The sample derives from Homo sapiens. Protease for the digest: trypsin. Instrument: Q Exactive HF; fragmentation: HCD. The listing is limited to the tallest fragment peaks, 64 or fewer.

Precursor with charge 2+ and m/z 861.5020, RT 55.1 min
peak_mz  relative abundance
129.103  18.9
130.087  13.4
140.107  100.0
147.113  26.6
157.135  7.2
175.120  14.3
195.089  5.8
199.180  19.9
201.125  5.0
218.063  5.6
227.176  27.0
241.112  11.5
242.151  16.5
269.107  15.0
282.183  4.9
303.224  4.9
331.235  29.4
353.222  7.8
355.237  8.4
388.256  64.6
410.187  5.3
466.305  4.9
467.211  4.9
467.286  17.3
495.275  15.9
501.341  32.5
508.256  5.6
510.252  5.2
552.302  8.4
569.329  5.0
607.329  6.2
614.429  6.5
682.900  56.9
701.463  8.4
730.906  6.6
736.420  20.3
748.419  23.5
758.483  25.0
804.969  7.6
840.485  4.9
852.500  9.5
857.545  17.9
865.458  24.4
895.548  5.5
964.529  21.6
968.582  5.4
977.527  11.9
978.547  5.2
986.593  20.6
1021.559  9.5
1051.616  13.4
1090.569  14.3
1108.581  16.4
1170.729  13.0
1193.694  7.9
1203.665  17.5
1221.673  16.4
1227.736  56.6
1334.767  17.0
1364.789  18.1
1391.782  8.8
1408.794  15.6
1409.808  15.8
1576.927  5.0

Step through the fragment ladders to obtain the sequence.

The precursor ion (m/z 861.5020, charge 2+) has a neutral mass of 1720.989 Da.

y-ion series, C-terminus onward, starting at 19.018 (water plus a proton):
y1 147.113: +128.095 = K
y(n) 331.235: +184.122 = a gap (could be A + L/I, in either order)
y(n) 388.256: +57.021 = G
y(n) 501.341: +113.085 = L/I
y(n) 614.429: +113.088 = L/I
y(n) 701.463: +87.034 = S
y(n) 758.483: +57.020 = G
y(n) 857.545: +99.062 = V
y(n) 986.593: +129.048 = E
y(n) 1170.729: +184.136 = a gap (could be A + L/I, in either order)
y(n) 1227.736: +57.007 = G
y(n) 1364.789: +137.053 = H
Whole peptide (MH+) minus the last y ion: 357.21 = an unassigned stretch

Beginning at a proton (1.007), read the b ions from the N-terminus:
b2 227.176: +226.169 = perhaps L/I + L/I
b4 495.275: +268.099 = a gap (could be H + M, in either order)
b5 552.302: +57.027 = G
b(n) 736.420: +184.118 = a gap (could be A + L/I, in either order)
b(n) 865.458: +129.038 = E
b(n) 964.529: +99.071 = V
b(n) 1021.559: +57.030 = G
b(n) 1108.581: +87.022 = S
b(n) 1221.673: +113.092 = L/I
b(n) 1334.767: +113.094 = L/I
b(n) 1391.782: +57.015 = G
End of the b ladder to MH+ - H2O: 312.20 = perhaps R + R

Between the cleavages of b 227.176 and y 1364.789, by the precursor mass: 131.04 = M

Together the steps give [226.169]MHG[184.118]EVGSLLG[184.122]K, with each open stretch written as its mass. L stands for leucine or isoleucine, which have the same mass.

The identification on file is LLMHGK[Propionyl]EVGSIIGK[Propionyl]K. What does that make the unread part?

226.169 Da is LL, whose residues add up to 226.168.
184.118 Da is K[Propionyl], whose residues add up to 184.121.
184.122 Da is K[Propionyl], whose residues add up to 184.121.
Peptide mass: 1720.991 Da (calculated).

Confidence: probable
Ion assignments: 388.256 [y3]; 682.900 [y12^2]; 1227.736 [y11]; 501.341 [y4]; 331.235 [y2]; 227.176 [b2]; 147.113 [y1]; 758.483 [y7]; 865.458 [b7]; 748.419 [y13^2]; 964.529 [b8]; 986.593 [y9]; 736.420 [b6]; 199.180 [a2]; 129.103 [y1-18]; 1364.789 [y12]; 857.545 [y8]; 1203.665 [b11-18]; 1334.767 [b12]; 242.151 [internal GK[Propionyl]]; 1108.581 [b10]; 1221.673 [b11]; 495.275 [b4]; 269.107 [internal MH]; 1090.569 [b10-18]; 130.087 [y1-17]; 1170.729 [y10]; 241.112 [internal MH-28]; 1021.559 [b9]; 852.500 [parent-18^2]; 1391.782 [b13]; 552.302 [b5]; 355.237 [internal IGK[Propionyl]]; 701.463 [y6]; 804.969 [y14^2]; 614.429 [y5]; 195.089 [internal HG]; 508.256 [internal HGK[Propionyl]E]; 968.582 [y9-18]; 510.252 [internal MHGK[Propionyl]]; 201.125 [internal SI]